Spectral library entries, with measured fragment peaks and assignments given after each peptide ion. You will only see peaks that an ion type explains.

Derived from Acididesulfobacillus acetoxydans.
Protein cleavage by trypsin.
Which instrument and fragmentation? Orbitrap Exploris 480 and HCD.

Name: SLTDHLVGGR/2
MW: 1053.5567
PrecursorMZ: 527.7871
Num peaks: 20
110.072 30 Imm-H
173.129 100 a2
175.120 24 y1
201.124 45 b2
289.164 39 y3
319.693 42 y6^2+
354.142 8 int TDH
377.206 19 y7^2+
388.232 57 y4
418.725 19 y8-H2O^2+
427.729 64 y8^2+
467.229 8 int LTDH
484.269 23 y9^2+
501.318 70 y5
518.780 35 precursor-H2O^2+
554.263 17 b5
638.378 57 y6
667.348 18 b6
753.404 53 y7
854.453 83 y8
Match probability: 0.99